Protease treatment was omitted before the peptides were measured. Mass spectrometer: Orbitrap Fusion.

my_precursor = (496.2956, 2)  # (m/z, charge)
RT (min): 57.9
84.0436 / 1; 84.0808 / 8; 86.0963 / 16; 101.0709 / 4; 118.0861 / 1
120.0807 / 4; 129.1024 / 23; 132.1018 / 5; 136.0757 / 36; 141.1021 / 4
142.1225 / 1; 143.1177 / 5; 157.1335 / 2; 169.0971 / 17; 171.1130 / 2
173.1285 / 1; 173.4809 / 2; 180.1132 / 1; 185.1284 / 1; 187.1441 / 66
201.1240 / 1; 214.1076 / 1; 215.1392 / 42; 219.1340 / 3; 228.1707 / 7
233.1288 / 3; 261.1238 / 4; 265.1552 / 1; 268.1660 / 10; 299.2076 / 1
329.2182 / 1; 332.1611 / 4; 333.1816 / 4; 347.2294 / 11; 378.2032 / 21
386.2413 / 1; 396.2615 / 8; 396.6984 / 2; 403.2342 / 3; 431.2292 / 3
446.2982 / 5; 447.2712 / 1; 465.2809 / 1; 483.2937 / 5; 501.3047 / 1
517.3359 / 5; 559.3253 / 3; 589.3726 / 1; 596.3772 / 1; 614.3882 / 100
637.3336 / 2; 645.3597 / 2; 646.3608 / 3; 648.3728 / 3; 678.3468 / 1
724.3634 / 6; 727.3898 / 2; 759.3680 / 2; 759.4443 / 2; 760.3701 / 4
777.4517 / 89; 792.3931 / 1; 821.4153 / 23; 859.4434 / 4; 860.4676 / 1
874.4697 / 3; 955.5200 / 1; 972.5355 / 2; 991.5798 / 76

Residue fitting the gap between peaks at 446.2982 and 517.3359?
Difference 71.0377, in line with alanine (A) (residue mass 71.0371).

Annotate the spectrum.
ion	m/z
y1	132.10
y2	219.13
y3	347.23
y4	446.30
y5	517.34
y6	614.39
y7	777.45
b2	215.14
b3	378.20
b6	645.36
y2-H2O	201.12
y3-H2O	329.22
y6-H2O	596.38
y7-H2O	759.44
a2	187.14
precursor	991.58
internal PA-CO	141.10
internal PA	169.10
internal VK	228.17
internal YP-CO	233.13
internal YP	261.12
internal AVK	299.21
internal YPA	332.16
internal AVKS	386.24
internal PAVK	396.26
internal YPAV	431.23
internal PAVKS	483.29
immonium K-NH3	84.08
immonium L/I	86.10
immonium Y	136.08

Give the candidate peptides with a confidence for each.
TLYPAVKSL - near certain, 99%
Likely co-fragmented peptide: GLPSFSREV, charge 2, m/z 496.26; its peaks: y1 118.09, b2 171.11, b3 268.17, y5 637.33, y6 724.36, y7 821.42